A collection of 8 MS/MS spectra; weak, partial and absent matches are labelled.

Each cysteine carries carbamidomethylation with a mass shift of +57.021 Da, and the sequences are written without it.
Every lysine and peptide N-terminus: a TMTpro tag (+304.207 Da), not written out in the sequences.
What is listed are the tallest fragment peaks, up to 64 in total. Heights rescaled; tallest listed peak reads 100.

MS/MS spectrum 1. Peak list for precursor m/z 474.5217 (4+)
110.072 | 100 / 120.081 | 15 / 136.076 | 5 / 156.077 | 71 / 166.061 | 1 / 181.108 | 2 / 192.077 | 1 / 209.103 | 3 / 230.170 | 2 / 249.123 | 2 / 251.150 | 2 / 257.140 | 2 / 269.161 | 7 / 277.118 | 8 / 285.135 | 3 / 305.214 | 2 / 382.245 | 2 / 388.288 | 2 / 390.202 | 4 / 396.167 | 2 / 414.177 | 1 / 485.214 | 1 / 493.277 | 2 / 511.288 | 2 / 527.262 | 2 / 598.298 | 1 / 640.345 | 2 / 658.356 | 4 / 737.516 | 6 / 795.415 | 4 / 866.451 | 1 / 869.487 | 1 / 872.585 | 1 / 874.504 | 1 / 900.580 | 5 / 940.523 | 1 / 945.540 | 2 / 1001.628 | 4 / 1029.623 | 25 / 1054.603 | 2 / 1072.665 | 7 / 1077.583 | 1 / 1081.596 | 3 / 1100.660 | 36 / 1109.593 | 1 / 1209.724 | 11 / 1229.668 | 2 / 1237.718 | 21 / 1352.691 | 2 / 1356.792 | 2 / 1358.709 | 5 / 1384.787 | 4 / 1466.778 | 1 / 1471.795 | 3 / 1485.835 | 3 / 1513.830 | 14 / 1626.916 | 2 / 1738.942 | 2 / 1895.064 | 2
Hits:
1) KYEAHFELLH [high, 99%]
Matched peaks: 110.072 = immonium H, 120.081 = immonium F, 136.076 = immonium Y, 156.077 = y1, 181.108 = AH-CO internal, 209.103 = AH internal, 249.123 = FE-CO internal, 251.150 = y2-H2O, 257.140 = HF-CO internal, 269.161 = y2, 277.118 = FE internal, 285.135 = HF internal, 305.214 = whole tag, 382.245 = y3, 390.202 = FEL internal, 396.167 = HFE-H2O internal, 414.177 = HFE internal, 485.214 = EAHF internal, 493.277 = y4-H2O, 511.288 = y4, 527.262 = HFEL internal, 640.345 = y5-H2O, 658.356 = y5, 737.516 = b1, 795.415 = y6, 866.451 = y7, 872.585 = a2, 900.580 = b2, 1001.628 = a3, 1029.623 = b3, 1072.665 = a4, 1100.660 = b4, 1209.724 = a5, 1237.718 = b5, 1356.792 = a6, 1384.787 = b6, 1485.835 = a7, 1513.830 = b7, 1626.916 = b8, 1895.064 = parent

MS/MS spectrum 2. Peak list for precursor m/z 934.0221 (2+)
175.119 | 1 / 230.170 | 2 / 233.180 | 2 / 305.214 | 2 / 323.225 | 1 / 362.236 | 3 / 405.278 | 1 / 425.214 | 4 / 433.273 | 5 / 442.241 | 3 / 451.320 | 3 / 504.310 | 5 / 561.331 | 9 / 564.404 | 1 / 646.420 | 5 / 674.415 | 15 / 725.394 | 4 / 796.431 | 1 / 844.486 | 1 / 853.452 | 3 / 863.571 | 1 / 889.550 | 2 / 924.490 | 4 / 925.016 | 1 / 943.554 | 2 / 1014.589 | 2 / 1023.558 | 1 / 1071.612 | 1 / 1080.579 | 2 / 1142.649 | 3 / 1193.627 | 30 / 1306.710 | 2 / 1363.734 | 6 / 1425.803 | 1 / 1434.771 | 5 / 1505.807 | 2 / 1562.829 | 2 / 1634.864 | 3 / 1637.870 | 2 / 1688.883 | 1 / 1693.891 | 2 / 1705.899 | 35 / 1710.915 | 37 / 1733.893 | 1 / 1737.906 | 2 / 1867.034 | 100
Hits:
1) GAAGLP[Oxidation]GVAGAP[Oxidation]GLP[Oxidation]GPR [medium, 70%]
Matched peaks: 175.119 = y1, 305.214 = whole tag, 362.236 = b1, 405.278 = a2, 425.214 = y4-NH3, 433.273 = b2, 442.241 = y4, 504.310 = b3, 561.331 = b4, 646.420 = a5, 674.415 = b5, 725.394 = y7, 796.431 = y8, 844.486 = b7, 853.452 = y9, 924.490 = y10, 925.016 = parent-H2O++, 943.554 = b8, 1014.589 = b9, 1023.558 = y11, 1071.612 = b10, 1080.579 = y12, 1142.649 = b11, 1193.627 = y13, 1306.710 = y14, 1363.734 = y15, 1425.803 = b14, 1434.771 = y16, 1505.807 = y17, 1867.034 = parent

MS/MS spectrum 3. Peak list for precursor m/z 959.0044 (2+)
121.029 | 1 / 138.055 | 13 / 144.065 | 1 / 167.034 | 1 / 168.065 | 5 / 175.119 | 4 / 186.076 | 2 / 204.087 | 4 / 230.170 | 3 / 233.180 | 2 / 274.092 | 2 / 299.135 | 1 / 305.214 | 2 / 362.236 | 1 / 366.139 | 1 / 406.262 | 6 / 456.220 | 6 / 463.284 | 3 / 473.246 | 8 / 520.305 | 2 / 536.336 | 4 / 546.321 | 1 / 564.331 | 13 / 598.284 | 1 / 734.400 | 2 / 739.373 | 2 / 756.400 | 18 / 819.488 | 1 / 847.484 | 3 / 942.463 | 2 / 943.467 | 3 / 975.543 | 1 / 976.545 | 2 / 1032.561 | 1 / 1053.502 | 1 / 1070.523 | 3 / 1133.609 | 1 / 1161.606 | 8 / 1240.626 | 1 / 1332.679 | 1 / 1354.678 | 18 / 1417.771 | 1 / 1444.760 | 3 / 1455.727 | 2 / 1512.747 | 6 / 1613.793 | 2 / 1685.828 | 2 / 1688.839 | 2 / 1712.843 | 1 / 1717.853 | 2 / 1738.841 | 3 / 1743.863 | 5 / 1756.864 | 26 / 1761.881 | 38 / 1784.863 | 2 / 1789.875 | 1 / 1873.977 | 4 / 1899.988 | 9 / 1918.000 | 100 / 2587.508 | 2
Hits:
1) TGTP[Oxidation]GLQGEP[Oxidation]GLP[Oxidation]GQR [medium, 75%]
Matched peaks: 175.119 = y1, 299.135 = P[Oxidation]GQ internal, 305.214 = whole tag, 406.262 = b1, 456.220 = y4-NH3, 463.284 = b2, 473.246 = y4, 536.336 = a3, 546.321 = b3-H2O, 564.331 = b3, 598.284 = P[Oxidation]GLQGE internal, 734.400 = b5, 739.373 = y7-NH3, 756.400 = y7, 819.488 = a6, 847.484 = b6, 942.463 = y9, 975.543 = b7, 1032.561 = b8, 1053.502 = y10-NH3, 1070.523 = y10, 1133.609 = a9, 1161.606 = b9, 1240.626 = y12, 1444.760 = b12

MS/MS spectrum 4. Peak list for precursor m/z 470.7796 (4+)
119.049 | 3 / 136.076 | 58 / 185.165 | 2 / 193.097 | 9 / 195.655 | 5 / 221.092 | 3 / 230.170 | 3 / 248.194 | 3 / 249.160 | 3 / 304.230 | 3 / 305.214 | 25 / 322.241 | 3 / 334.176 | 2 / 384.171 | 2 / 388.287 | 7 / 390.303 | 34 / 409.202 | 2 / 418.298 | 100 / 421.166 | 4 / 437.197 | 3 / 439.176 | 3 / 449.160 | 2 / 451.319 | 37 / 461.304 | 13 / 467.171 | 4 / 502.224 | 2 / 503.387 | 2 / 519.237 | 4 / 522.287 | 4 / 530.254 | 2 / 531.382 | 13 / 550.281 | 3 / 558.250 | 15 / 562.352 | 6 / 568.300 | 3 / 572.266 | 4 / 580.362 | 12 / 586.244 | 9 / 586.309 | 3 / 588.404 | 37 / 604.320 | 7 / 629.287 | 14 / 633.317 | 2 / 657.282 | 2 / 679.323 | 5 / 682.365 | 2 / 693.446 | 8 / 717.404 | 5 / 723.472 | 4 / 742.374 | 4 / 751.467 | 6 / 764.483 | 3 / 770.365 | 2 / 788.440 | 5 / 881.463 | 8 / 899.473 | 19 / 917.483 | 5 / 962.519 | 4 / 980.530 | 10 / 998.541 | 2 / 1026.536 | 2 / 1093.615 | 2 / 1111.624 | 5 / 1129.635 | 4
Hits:
1) IIGYLVEALEK with an aluminium ion in place of three protons (+23.958 Da) (unlocalised) [fairly high, 90%]
Matched peaks: 136.076 = immonium Y, 193.097 = GY-CO internal, 221.092 = GY internal, 305.214 = whole tag, 334.176 = IGY internal, 390.303 = a1, 418.298 = b1, 437.197 = LVE[Cation:Al]A internal, 451.319 = y1, 467.171 = E[Cation:Al]ALE internal, 503.387 = a2, 531.382 = b2, 562.352 = y2-H2O, 580.362 = y2, 588.404 = b3, 693.446 = y3, 723.472 = a4, 751.467 = b4, 764.483 = y4, 899.473 = y5-H2O, 917.483 = y5, 998.541 = y6-H2O, 1111.624 = y7-H2O, 1129.635 = y7

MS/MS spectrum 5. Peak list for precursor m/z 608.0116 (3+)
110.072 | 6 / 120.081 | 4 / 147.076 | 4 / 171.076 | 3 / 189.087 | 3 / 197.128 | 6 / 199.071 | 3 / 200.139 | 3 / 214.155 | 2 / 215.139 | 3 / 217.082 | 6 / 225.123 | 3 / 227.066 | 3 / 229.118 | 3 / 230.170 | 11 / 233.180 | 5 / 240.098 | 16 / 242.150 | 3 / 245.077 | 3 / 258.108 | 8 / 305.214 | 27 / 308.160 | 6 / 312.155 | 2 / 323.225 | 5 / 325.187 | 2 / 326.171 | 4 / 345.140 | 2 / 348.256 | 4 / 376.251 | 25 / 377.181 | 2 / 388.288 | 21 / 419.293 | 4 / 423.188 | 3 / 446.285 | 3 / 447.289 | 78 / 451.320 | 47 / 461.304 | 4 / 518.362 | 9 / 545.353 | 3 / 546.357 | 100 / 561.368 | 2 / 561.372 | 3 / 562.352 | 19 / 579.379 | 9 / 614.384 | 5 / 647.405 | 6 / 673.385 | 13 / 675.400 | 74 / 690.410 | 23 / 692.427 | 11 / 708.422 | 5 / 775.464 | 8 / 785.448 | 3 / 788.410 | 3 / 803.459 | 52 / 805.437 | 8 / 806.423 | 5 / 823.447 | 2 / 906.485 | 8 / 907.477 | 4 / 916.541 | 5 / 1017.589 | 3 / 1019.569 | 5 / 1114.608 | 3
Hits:
1) AAVEQLTD[Dehydrated]EQK [medium, 65%]
2) AAVEQLT[Dehydrated]DEQK [very low, 10%]
3) AAVEQLTDE[Dehydrated]QK [very low, 10%]
The peaks do not settle the modification site.
Matched peaks (best match): 171.076 = TD[Dehydrated]-CO internal, 197.128 = LT-H2O internal, 199.071 = TD[Dehydrated] internal, 214.155 = QL-CO internal, 215.139 = LT internal, 227.066 = D[Dehydrated]E internal, 229.118 = VE internal, 240.098 = EQ-H2O internal, 242.150 = QL internal, 258.108 = EQ internal, 305.214 = whole tag, 312.155 = LTD[Dehydrated] internal, 348.256 = a1, 376.251 = b1, 419.293 = a2, 447.289 = b2, 451.320 = y1, 518.362 = a3, 546.357 = b3, 561.368 = y2-H2O, 562.352 = y2-NH3, 579.379 = y2, 647.405 = a4, 675.400 = b4, 690.410 = y3-H2O, 708.422 = y3, 775.464 = a5, 785.448 = b5-H2O, 788.410 = y4-NH3, 803.459 = b5, 805.437 = y4, 906.485 = y5, 916.541 = b6, 1017.589 = b7, 1019.569 = y6, 1114.608 = b8

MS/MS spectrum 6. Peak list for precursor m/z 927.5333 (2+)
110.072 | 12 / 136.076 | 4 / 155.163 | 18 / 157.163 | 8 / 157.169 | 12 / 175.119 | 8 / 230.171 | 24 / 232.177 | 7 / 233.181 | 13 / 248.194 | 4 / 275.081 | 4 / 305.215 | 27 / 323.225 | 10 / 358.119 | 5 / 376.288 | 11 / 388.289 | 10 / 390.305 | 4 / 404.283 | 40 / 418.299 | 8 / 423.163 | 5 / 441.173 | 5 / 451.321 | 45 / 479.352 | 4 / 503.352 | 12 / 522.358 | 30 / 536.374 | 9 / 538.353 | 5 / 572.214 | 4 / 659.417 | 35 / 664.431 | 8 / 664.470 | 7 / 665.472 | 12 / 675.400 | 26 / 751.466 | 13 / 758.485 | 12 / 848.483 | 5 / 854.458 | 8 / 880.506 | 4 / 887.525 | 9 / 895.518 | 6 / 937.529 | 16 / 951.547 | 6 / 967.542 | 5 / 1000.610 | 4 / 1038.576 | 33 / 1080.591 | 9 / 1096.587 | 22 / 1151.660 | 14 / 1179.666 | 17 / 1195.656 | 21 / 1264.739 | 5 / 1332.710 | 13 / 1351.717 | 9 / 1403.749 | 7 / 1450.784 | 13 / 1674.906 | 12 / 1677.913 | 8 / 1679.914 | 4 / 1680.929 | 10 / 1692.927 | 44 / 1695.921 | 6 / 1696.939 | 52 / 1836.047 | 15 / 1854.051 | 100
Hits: no peptide assigned

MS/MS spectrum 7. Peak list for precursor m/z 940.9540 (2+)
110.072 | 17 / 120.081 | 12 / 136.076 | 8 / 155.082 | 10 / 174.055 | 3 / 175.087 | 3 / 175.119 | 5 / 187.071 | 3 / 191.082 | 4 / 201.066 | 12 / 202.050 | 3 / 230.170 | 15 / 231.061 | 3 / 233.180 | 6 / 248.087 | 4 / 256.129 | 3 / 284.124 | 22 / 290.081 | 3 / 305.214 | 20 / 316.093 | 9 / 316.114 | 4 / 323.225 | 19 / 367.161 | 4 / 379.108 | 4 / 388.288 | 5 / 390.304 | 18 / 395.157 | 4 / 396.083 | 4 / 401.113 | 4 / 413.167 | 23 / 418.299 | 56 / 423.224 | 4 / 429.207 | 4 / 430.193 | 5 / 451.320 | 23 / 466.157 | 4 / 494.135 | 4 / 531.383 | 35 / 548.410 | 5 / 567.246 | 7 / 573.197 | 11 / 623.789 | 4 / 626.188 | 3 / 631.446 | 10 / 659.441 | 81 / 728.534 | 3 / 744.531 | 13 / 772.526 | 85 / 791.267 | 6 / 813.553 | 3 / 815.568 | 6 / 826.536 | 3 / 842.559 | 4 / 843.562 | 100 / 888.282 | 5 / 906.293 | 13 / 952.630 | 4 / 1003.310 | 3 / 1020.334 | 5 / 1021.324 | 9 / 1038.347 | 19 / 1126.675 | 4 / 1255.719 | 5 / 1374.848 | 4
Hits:
1) ILQLAPGEECW[Dioxidation]DN [fairly high, 90%]
Matched peaks: 155.082 = PG internal, 187.071 = GE internal, 231.061 = y2-NH3, 248.087 = y2, 284.124 = PGE internal, 290.081 = EC internal, 305.214 = whole tag, 316.114 = GEE internal, 379.108 = CW[Dioxidation] internal, 390.304 = a1, 413.167 = PGEE internal, 418.299 = b1, 466.157 = y3, 494.135 = CW[Dioxidation]D internal, 531.383 = b2, 573.197 = PGEEC internal, 626.188 = y4, 631.446 = a3, 659.441 = b3, 744.531 = a4, 772.526 = b4, 791.267 = PGEECW[Dioxidation] internal, 815.568 = a5, 826.536 = b5-NH3, 843.562 = b5, 1020.334 = y8-H2O, 1021.324 = y8-NH3, 1038.347 = y8, 1126.675 = b8, 1255.719 = b9

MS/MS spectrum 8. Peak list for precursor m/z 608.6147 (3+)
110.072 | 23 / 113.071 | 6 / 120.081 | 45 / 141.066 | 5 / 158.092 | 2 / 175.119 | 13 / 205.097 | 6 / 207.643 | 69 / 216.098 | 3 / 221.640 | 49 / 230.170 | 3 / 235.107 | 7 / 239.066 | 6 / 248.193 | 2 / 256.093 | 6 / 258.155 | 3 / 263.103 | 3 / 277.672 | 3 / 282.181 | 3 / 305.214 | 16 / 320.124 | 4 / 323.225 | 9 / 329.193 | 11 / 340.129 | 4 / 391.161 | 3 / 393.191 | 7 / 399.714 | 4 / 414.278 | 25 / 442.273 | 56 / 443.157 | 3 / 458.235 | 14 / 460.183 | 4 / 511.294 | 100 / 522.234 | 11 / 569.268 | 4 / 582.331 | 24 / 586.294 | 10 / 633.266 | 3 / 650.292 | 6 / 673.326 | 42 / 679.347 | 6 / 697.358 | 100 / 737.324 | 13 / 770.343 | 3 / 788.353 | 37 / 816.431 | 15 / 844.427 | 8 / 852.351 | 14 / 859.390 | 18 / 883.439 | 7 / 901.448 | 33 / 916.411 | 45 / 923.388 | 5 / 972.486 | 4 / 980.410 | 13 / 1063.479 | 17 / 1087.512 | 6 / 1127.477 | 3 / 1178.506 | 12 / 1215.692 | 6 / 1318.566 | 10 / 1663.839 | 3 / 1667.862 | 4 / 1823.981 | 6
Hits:
1) HS[Dehydrated]ADFGADSQEAM[Oxidation]R [low, 50%]
2) HSAD[Dehydrated]FGADSQEAM[Oxidation]R [very low, 35%]
The peaks do not settle the modification site.
Matched peaks (best match): 110.072 = immonium H, 113.071 = S[Dehydrated]A-CO internal, 120.081 = immonium F, 141.066 = S[Dehydrated]A internal, 158.092 = y1-NH3, 175.119 = y1, 205.097 = FG internal, 216.098 = SQ internal, 221.640 = b1++, 235.107 = DF-CO internal, 256.093 = S[Dehydrated]AD internal, 258.155 = y2-CH4SO, 263.103 = DF internal, 305.214 = whole tag, 320.124 = DFG internal, 329.193 = y3-CH4SO, 391.161 = ADFG internal, 393.191 = y3, 414.278 = a1, 442.273 = b1, 458.235 = y4-CH4SO, 511.294 = b2, 522.234 = y4, 582.331 = b3, 586.294 = y5-CH4SO, 633.266 = y5-NH3, 650.292 = y5, 673.326 = y6-CH4SO, 679.347 = b4-H2O, 697.358 = b4, 737.324 = y6, 788.353 = y7-CH4SO, 816.431 = a5, 844.427 = b5, 852.351 = y7, 859.390 = y8-CH4SO, 883.439 = b6-H2O, 901.448 = b6, 916.411 = y9-CH4SO, 923.388 = y8, 972.486 = b7, 980.410 = y9, 1063.479 = y10-CH4SO, 1087.512 = b8, 1127.477 = y10, 1178.506 = y11-CH4SO, 1318.566 = y13-CH4SO

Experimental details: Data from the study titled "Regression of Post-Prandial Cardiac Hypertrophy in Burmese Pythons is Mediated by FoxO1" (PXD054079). The sample was prepared from Python bivittatus. The study asks how post-prandial cardiac hypertrophy in Burmese pythons regresses during fasting after a meal. Python ventricular tissue from several feeding timepoints (2 pythons per timepoint, 2 preparations per ventricle) was profiled by TMT-based proteomics alongside transcriptomics, and FoxO1 function was tested in cultured cardiomyocytes treated with post-fed python plasma. Digestion of the proteins employed trypsin. Data were collected on Q Exactive HF-X. Fragments with a clear isotope pattern were recalculated as singly charged ions.